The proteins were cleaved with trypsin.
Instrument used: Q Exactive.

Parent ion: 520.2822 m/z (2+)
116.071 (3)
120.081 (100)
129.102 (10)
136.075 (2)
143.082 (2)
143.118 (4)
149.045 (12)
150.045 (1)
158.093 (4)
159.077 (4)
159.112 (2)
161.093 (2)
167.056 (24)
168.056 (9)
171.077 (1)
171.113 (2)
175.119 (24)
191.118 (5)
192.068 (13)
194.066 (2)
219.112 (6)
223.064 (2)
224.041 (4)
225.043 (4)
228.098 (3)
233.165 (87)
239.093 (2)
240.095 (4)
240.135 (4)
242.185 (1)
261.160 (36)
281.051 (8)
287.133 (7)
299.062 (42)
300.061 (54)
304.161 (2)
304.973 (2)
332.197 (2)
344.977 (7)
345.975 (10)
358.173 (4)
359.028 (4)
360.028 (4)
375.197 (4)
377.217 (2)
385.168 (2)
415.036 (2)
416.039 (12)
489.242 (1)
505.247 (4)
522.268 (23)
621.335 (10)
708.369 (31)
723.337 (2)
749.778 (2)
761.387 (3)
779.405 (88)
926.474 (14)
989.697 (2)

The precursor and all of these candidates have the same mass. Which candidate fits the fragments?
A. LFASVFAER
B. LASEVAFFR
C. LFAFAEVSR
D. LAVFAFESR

A.

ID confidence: very high, 99%
Marked peaks:
175.119  y1
304.161  y2
375.197  y3
522.268  y4
621.335  y5
708.369  y6
779.405  y7
926.474  y8
261.160  b2
332.197  b3
158.093  y1-NH3
287.133  y2-NH3
358.173  y3-NH3
233.165  a2
159.077  internal AS
191.118  internal FA-CO
219.112  internal FA
120.081  immonium F